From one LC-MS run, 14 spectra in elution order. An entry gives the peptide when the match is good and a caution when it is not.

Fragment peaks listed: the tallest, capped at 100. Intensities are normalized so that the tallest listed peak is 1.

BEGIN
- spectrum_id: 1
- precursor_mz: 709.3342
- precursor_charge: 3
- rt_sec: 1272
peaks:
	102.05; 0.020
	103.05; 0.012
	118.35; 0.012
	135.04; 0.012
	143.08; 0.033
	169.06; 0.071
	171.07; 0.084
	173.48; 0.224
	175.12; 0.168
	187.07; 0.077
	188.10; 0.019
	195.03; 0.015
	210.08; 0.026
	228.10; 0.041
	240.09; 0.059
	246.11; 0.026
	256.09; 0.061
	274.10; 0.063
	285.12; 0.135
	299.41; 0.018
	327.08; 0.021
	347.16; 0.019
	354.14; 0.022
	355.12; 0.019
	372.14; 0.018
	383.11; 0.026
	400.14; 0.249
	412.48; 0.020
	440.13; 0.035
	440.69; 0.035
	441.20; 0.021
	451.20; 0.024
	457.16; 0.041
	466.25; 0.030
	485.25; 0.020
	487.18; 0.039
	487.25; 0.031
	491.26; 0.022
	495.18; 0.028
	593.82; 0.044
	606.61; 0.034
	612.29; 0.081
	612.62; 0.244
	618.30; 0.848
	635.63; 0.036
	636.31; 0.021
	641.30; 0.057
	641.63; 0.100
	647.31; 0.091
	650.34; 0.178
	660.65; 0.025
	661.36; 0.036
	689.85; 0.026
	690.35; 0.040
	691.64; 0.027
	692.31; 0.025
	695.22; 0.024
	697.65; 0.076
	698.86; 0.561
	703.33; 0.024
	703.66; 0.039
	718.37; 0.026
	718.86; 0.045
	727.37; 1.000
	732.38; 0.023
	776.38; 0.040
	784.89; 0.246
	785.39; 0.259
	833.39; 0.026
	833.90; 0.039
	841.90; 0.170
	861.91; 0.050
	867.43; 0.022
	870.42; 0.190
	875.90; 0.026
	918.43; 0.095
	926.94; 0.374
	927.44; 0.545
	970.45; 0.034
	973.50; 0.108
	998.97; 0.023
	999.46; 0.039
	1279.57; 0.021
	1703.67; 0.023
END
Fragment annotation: -
Candidate peptides: unassigned

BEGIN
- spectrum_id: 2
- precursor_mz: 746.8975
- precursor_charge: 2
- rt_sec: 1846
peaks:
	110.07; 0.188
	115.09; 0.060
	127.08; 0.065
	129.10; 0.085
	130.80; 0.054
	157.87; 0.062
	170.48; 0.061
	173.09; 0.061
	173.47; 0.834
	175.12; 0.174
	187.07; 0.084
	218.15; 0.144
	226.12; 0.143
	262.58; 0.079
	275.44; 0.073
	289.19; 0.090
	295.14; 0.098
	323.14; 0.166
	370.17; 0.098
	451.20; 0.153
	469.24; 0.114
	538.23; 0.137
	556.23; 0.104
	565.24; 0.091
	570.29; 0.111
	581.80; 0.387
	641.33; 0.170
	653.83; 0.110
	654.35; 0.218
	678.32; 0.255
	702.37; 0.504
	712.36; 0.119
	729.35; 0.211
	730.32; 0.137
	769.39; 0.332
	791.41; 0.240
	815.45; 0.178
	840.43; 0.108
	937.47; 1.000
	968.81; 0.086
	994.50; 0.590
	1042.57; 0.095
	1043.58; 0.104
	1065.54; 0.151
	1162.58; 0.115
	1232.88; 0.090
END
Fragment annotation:
702.37  y8
678.32  b6
791.41  b7
654.35  y13^2+
110.07  imm(H)
815.45  y9
323.14  b3
451.20  b4
218.15  y2
1043.58  y11 13C
1042.57  y11
565.24  b5
289.19  y3
129.10  y1-18
Candidate peptides:
#1 (cam)-GAHQNIIPASTGAAK (moderate)

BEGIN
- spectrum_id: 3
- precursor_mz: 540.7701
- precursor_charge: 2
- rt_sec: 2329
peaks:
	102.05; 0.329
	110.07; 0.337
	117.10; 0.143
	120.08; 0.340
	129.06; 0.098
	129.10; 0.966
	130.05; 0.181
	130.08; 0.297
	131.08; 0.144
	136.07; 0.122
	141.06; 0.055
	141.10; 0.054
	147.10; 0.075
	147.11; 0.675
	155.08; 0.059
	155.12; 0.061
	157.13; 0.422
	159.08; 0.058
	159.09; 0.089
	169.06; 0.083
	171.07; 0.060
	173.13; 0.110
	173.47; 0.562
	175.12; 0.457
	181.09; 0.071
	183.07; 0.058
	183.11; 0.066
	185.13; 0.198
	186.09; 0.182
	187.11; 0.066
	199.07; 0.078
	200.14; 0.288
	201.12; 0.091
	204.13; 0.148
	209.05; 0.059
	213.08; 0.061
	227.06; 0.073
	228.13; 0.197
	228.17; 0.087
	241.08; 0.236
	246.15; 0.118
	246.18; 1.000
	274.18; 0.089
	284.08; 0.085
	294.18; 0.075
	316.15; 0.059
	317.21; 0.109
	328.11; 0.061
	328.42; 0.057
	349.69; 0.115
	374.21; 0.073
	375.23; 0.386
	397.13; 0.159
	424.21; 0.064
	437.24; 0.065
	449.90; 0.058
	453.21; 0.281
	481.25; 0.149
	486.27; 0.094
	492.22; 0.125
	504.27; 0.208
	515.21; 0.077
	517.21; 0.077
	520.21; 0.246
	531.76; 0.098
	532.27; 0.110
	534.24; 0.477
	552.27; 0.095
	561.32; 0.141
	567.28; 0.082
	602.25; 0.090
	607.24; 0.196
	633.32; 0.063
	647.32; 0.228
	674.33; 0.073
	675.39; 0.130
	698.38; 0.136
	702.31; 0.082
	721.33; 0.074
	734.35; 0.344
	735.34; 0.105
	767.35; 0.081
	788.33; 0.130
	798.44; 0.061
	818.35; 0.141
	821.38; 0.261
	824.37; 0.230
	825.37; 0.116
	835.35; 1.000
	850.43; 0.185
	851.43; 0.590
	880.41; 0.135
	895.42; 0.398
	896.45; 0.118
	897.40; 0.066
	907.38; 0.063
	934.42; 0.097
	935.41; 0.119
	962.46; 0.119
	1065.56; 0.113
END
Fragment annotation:
835.35  b8
246.18  y2
129.10  y1-18
147.11  y1
110.07  imm(H)
102.05  a1
130.08  y1-17
453.21  int(HSID)
520.21  b5
607.24  b6
561.32  y5
698.38  y6
492.22  a5
349.69  y6^2+
532.27  precursor-18^2+ 13C
531.76  precursor-18^2+
934.42  b9
228.17  y2-18
284.08  b3
702.31  b7-18
199.07  a2
227.06  b2
209.05  b2-18
316.15  int(SID)
Candidate peptides:
#1 EN(-nh3)GVHSIDVK (moderate)

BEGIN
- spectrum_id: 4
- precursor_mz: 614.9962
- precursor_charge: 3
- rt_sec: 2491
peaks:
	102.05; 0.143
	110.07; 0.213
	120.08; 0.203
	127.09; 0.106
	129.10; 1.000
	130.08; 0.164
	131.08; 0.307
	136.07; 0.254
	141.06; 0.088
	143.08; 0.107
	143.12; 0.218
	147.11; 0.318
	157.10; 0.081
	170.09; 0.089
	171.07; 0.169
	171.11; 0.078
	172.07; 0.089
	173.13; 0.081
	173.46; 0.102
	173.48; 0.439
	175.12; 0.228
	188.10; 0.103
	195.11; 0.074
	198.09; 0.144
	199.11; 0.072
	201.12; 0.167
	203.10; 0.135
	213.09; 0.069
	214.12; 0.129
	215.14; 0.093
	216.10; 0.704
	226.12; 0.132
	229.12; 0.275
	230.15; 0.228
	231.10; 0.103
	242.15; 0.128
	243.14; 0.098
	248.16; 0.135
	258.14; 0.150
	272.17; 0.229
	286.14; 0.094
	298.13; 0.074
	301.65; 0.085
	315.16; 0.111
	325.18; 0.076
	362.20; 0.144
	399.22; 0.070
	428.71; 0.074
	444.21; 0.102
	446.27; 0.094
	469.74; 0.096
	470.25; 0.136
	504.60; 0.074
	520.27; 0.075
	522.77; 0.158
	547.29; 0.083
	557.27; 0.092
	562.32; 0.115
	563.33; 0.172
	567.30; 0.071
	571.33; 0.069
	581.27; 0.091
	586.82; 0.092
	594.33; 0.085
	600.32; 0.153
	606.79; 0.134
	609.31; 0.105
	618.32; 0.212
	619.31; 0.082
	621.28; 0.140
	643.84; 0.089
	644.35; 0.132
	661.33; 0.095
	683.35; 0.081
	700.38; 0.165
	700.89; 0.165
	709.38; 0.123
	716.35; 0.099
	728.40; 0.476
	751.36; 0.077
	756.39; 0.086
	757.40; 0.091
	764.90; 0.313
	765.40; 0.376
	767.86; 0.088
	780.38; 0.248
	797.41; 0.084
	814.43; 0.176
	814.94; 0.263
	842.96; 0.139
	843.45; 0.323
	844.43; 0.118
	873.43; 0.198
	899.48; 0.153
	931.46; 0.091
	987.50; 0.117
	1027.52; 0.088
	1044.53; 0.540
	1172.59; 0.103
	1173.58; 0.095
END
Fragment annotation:
129.10  y1-18
216.10  b2
1044.53  y9
765.40  y13^2+ 13C
147.11  y1
764.90  y13^2+
131.08  a1
814.94  y14^2+ 13C
230.15  y2-18
110.07  imm(H)
120.08  imm(F)
814.43  y14^2+
700.38  y12^2+
700.89  y12^2+ 13C
130.08  y1-17
522.77  y9^2+
198.09  b2-18
362.20  y3
102.05  imm(E)
842.96  y15^2+
248.16  y2
644.35  y11^2+ 13C
709.38  y6
315.16  b3
609.31  precursor-17^3+
188.10  a2
444.21  b4
286.14  int(GVE)
586.82  y10^2+
643.84  y11^2+
1027.52  y9-17
756.39  y13-17^2+
683.35  b12-17^2+
399.22  int(GVEL)
Candidate peptides:
#1 (cam)-TGVELNKPTHFTVNTK (strong)

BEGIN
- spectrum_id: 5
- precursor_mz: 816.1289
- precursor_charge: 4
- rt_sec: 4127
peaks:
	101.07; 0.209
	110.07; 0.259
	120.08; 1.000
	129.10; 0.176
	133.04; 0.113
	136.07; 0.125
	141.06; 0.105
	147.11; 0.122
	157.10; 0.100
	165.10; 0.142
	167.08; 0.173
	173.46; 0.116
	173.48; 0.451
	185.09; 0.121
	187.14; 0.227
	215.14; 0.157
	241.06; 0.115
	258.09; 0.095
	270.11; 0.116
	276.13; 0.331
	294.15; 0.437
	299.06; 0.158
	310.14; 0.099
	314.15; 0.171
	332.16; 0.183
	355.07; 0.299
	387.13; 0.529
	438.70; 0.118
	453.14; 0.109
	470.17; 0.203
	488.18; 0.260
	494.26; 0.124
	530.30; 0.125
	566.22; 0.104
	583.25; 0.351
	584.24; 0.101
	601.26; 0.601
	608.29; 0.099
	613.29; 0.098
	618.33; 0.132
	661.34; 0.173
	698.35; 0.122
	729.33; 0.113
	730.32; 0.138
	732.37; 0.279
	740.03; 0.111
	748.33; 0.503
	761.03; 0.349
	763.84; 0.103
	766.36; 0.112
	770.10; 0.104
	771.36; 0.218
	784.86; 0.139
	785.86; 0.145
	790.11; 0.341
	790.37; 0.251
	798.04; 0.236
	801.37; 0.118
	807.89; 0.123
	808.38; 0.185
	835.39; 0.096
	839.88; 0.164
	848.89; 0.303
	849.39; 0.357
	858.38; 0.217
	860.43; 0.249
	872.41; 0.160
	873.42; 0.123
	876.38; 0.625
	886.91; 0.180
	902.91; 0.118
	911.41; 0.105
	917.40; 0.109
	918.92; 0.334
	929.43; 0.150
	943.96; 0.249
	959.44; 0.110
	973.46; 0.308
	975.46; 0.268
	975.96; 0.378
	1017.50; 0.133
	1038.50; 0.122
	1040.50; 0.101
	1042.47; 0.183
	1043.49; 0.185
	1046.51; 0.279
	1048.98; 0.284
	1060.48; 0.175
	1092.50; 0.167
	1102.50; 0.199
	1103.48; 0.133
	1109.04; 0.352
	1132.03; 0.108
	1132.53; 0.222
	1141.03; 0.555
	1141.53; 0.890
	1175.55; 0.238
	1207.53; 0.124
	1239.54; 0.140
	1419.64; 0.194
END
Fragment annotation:
120.08  imm(F)
876.38  b7
601.26  b5
387.13  b3
748.33  b6
583.25  b5-18
488.18  b4
110.07  imm(H)
858.38  b7-18
101.07  imm(Q)
470.17  b4-18
332.16  int(PSF)
1042.47  b9-18
129.10  y1-18
1060.48  b9
314.15  int(PSF-18)
1092.50  y19-18^2+
730.32  b6-18
1207.53  b10
147.11  y1
133.04  a1
258.09  b2
Candidate peptides:
#1 C(cam)PETLFQPSFLGMESC(cam)GIHETTFNSIMK (weak)

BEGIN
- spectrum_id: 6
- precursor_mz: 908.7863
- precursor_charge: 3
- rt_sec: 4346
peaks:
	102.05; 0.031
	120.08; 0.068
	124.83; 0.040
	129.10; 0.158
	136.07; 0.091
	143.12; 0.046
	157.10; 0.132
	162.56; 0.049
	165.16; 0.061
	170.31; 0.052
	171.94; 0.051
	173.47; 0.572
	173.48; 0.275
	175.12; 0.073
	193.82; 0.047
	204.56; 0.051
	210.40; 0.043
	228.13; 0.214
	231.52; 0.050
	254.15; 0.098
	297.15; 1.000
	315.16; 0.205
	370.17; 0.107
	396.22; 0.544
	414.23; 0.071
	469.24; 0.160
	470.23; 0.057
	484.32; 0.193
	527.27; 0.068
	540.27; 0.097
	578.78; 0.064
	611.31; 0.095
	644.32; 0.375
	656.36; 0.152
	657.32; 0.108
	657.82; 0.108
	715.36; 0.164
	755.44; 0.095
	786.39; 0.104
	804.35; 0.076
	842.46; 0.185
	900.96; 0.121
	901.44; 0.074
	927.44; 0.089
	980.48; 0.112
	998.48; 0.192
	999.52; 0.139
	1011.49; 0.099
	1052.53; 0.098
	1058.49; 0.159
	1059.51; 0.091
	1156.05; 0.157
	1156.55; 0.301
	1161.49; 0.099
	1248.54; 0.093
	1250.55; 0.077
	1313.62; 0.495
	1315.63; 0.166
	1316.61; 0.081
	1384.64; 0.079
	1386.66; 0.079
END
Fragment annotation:
297.15  b3-18
396.22  b4-18
1313.62  y15
644.32  y6
1156.55  y28^2+ 13C
228.13  b2
315.16  b3
998.48  y24-17^2+
715.36  y7
469.24  int(PSGGAV)
1058.49  y12
129.10  a1
1156.05  y28^2+
157.10  b1
657.82  y15^2+ 13C
657.32  y15^2+
370.17  int(PSGGA)
786.39  y8
927.44  y10-17
1384.64  y16
414.23  b4
102.05  imm(E)
Candidate peptides:
#1 (carb)-LASVPSGGAVAASSAAAPSAGGSAAAPAAEEK (weak)

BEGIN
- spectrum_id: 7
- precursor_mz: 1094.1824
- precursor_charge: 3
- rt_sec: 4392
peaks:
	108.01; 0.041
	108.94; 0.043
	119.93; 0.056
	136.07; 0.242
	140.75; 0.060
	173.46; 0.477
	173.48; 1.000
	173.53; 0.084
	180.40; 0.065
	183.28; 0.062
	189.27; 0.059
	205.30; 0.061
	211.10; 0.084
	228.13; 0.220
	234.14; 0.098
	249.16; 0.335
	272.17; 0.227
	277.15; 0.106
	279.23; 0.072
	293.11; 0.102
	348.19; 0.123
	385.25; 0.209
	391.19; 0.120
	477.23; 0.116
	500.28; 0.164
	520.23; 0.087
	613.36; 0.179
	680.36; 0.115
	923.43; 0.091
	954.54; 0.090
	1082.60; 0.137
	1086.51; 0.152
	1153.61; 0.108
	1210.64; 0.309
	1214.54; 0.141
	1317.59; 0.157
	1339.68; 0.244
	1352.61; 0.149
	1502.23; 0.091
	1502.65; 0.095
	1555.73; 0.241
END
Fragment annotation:
249.16  a2
136.07  imm(Y)
1086.51  y9
1352.61  y25^2+
348.19  b3
477.23  b4
680.36  y6
277.15  b2
234.14  y2
923.43  y8
Candidate peptides:
#1 YLAEVASGEDRTETITNSQGAYQDAFDISK at M+1 (strong)

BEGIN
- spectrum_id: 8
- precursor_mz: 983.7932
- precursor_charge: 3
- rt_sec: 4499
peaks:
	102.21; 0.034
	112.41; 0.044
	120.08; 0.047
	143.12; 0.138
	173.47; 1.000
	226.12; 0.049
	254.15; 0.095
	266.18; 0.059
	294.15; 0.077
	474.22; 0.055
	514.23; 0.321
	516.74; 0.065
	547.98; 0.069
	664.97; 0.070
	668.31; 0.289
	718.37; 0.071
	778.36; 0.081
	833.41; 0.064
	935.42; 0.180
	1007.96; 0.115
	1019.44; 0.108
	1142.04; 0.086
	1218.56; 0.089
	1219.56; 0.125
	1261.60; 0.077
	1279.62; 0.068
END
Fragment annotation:
514.23  b5
668.31  b7
935.42  b10
1007.96  y18^2+
1218.56  y23^2+
778.36  b17^2+
1261.60  y10-18
294.15  y2
1279.62  y10
516.74  b11^2+
Candidate peptides:
#1 GREGNPGPP(ox)GPP(ox)GPQGADEC(cam)EILDIIM(ox)K (very weak)

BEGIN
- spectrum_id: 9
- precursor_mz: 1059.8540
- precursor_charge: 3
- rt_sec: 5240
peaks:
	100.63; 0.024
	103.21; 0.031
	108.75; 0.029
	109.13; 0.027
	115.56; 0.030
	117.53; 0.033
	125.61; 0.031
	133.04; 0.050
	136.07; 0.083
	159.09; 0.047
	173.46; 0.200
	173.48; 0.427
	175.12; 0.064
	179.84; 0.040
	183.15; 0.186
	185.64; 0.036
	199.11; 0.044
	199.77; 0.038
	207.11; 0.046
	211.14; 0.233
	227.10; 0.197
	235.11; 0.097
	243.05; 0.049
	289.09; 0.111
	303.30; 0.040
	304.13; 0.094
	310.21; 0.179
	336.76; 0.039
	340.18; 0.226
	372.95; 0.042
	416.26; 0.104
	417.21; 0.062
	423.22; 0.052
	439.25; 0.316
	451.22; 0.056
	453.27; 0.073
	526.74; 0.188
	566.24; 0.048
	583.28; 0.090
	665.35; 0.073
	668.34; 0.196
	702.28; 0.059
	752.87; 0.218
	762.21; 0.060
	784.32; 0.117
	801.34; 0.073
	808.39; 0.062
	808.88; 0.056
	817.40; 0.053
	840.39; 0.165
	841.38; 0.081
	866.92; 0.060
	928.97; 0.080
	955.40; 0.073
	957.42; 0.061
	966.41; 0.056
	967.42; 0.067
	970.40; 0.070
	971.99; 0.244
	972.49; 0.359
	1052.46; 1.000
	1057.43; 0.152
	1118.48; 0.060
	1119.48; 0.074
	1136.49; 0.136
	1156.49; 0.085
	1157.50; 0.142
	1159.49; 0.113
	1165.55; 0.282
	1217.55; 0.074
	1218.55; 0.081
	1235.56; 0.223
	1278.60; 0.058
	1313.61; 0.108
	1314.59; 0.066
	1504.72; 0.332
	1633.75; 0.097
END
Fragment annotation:
1052.46  y9
972.49  y17^2+ 13C
1504.72  y13
439.25  int(PIVE)
1165.55  y10
971.99  y17^2+
211.14  int(PI)
340.18  int(PEI)
1235.56  b11
752.87  y13^2+
227.10  int(EP)
668.34  y5
526.74  y9^2+
183.15  int(PI-28)
310.21  int(LVP)
840.39  y7
1136.49  b10
289.09  int(C(cam)Q)
416.26  y3
235.11  b2
1633.75  y14
304.13  b3-18
583.28  y10^2+
136.07  imm(Y)
1218.55  b11-17
1119.48  b10-17
1217.55  b11-18
453.27  int(PEIL)
665.35  int(PIVEPE)
955.40  y8
967.42  b8 13C
1314.59  b12-18
175.12  y1
808.39  y14-18^2+
417.21  b4-18
1118.48  b10-18
866.92  y15^2+
808.88  y14-17^2+
966.41  b8
817.40  y14^2+
133.04  imm(C(cam))
207.11  a2
199.11  int(EP-28)
Candidate peptides:
#1 YASIC(cam)QQN(deam)GLVPIVEPEILPDGDHDLQR (strong)

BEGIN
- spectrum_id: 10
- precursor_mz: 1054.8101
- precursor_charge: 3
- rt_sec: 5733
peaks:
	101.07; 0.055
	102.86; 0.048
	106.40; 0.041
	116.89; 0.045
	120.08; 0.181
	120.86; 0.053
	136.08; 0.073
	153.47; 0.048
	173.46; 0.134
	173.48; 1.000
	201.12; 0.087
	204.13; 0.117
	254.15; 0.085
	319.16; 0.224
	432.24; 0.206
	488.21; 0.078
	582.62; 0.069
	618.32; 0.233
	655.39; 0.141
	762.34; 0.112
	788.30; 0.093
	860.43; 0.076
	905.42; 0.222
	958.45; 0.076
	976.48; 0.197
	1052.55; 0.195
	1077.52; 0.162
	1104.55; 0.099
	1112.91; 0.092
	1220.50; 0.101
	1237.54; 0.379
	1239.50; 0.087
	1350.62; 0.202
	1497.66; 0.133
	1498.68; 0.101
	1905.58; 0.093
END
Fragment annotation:
1237.54  y11
618.32  y5
319.16  y3
905.42  y8
432.24  y4
1350.62  y12
976.48  y9
120.08  imm(F)
1077.52  y10
204.13  y2
762.34  b8
1220.50  y11-17
201.12  int(LS)
254.15  b3-18
488.21  b5-18
958.45  y9-18
101.07  imm(Q)
Candidate peptides:
#1 GTLSM(ox)ANAGPNTN(deam)GSQFFIC(cam)TADTAWLDGK (moderate)
#2 GTLSM(ox)ANAGPN(deam)TNGSQFFIC(cam)TADTAWLDGK (very weak)

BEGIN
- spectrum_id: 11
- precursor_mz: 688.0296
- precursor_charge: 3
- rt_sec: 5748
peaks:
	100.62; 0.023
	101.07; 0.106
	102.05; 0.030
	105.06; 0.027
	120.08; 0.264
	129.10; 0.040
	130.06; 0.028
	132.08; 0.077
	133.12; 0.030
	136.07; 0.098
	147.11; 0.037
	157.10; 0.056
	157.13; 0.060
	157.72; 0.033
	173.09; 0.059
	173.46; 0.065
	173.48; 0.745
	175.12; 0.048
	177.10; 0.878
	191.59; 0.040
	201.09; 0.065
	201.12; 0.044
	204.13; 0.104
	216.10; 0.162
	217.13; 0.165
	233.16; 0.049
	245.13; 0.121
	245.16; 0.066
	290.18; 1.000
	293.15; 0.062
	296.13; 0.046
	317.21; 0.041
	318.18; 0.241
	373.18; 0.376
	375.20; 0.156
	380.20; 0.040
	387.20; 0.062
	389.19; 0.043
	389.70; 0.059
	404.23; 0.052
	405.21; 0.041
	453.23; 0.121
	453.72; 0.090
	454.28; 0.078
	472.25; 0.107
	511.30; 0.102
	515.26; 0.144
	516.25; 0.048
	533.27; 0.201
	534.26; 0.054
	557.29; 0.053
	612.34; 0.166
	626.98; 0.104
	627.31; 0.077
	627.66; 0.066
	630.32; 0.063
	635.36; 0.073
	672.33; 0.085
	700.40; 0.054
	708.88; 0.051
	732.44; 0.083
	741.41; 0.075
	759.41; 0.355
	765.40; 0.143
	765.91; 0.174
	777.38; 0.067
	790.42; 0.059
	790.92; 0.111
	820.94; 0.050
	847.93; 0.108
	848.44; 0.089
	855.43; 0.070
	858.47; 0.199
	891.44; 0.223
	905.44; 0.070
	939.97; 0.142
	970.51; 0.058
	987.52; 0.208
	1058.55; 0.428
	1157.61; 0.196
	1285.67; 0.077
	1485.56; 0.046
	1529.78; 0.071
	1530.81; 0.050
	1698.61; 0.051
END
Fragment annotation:
290.18  a2
177.10  a1
1058.55  y10
373.18  int(QPF)
759.41  y7
120.08  imm(F)
318.18  b2
987.52  y9
533.27  b4
858.47  y8
1157.61  y11
765.91  y14^2+ 13C
612.34  y6
217.13  int(PF-28)
216.10  int(SQ)
375.20  int(FQV)
515.26  b4-18
765.40  y14^2+
245.13  int(PF)
472.25  int(PFQV)
101.07  imm(Q)
204.13  y2
511.30  y5
672.33  int(PFQVAE)
454.28  y4
1285.67  y12
1529.78  y14
905.44  b7
777.38  b6
201.09  int(AE)
630.32  b5
387.20  b3-18
173.09  int(AE-28)
516.25  b4-17
296.13  int(TGH)
201.12  int(LS)
317.21  y3
405.21  b3
380.20  y7^2+
129.10  y1-18
147.11  y1
102.05  imm(E)
Candidate peptides:
#1 (cam)-FLSQPFQVAEVFTGHLGK (moderate)

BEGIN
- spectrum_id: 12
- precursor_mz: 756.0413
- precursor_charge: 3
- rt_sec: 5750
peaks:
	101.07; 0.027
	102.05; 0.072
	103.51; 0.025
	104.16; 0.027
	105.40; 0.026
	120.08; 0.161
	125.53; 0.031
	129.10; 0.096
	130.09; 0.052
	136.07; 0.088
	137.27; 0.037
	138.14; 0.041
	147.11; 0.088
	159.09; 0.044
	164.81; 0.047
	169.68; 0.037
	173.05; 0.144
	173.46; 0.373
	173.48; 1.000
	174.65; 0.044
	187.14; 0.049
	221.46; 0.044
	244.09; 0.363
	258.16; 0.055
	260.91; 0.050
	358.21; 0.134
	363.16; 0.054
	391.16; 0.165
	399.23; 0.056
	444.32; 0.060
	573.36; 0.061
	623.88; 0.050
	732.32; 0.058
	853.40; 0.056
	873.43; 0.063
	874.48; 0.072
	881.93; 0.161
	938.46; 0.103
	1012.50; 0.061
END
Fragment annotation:
244.09  b2
391.16  b3
120.08  imm(F)
881.93  y17^2+
173.05  b1
938.46  y18^2+
129.10  y1-18
147.11  y1
874.48  y8
102.05  imm(E)
873.43  y17-17^2+
573.36  y5
444.32  y4
363.16  a3
130.09  y1-17
187.14  y3^2+
Candidate peptides:
#1 (carb)-EAFLASDDKGDSLDSVEALIK (weak)

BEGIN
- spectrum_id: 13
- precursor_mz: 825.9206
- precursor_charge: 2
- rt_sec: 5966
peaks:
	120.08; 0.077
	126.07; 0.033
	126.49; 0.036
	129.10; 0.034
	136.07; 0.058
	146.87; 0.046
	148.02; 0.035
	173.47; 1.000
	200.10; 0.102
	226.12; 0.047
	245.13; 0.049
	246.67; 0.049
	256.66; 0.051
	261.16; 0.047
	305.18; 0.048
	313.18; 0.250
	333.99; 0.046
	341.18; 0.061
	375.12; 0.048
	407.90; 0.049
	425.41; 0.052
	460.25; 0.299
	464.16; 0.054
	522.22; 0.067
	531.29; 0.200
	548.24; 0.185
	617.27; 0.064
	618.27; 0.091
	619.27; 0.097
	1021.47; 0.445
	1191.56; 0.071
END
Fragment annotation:
1021.47  y10
460.25  b4
313.18  b3
531.29  b5
548.24  y5
200.10  b2
120.08  imm(F)
1191.56  y12
226.12  int(PGA)
261.16  int(LF)
129.10  y1-18
Candidate peptides:
#1 (carb)-GVLFAVPGAFTPGC(cam)SK (weak)

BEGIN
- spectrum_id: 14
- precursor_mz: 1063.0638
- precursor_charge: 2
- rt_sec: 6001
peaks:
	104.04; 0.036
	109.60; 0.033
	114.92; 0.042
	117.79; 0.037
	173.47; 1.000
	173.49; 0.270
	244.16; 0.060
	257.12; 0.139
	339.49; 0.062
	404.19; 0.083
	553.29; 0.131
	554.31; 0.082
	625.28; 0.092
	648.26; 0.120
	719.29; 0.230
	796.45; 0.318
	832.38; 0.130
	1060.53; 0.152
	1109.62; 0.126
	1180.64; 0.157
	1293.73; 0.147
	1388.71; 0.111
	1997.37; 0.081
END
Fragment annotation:
796.45  y7
719.29  b6
1180.64  y11
1293.73  y12
257.12  b2
553.29  int(PPETK)
832.38  b7
1109.62  y10
648.26  b5
404.19  b3
244.16  y2
Candidate peptides:
#1 (carb)-NVFDEAILAALEPPETKPK (strong)

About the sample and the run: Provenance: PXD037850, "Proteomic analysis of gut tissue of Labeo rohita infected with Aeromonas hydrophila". Organism of origin: Labeo rohita. Conditions of this sample: material: intestine tissue; treatment: vehicle (PBS injection); time: 48 hours post infection. For digestion, trypsin was used. Instrument: Orbitrap Fusion (fragmentation by HCD).